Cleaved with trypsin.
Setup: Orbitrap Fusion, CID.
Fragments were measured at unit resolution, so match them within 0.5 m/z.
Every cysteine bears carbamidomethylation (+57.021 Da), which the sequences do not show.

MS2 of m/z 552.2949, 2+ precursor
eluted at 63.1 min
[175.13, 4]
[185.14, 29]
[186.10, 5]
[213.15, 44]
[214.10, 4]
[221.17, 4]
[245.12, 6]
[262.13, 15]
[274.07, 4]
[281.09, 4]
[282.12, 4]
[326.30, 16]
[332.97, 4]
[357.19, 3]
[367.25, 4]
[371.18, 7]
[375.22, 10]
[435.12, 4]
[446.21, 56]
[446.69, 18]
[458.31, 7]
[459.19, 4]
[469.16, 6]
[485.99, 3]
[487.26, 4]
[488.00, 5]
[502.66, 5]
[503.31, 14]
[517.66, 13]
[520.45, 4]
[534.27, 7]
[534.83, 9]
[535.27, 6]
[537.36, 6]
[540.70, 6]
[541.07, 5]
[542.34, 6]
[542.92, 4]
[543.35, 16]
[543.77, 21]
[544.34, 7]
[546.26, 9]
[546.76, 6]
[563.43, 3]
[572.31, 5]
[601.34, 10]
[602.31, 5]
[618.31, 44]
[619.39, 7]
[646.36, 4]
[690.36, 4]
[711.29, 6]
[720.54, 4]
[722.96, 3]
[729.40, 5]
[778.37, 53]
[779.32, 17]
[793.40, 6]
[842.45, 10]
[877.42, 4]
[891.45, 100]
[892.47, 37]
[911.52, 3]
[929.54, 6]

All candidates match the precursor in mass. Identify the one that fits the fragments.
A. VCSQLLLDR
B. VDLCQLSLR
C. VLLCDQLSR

Candidate C. b and y ions matched to peaks: 3 for A, 7 for B and 16 for C.

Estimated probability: 99%
Peak annotations: 175.13: y1, 262.13: y2, 375.22: y3, 503.31: y4, 618.31: y5, 778.37: y6, 891.45: y7, 446.21: y7++, 213.15: b2, 326.30: b3, 601.34: b5, 729.40: b6, 842.45: b7, 929.54: b8, 245.12: y2-NH3, 357.19: y3-H2O, 711.29: b6-H2O, 911.52: b8-H2O, 185.14: a2, 458.31: a4, 543.35: precursor-H2O++, 602.31: b5 isotope, 619.39: y5 isotope, 779.32: y6 isotope, 892.47: y7 isotope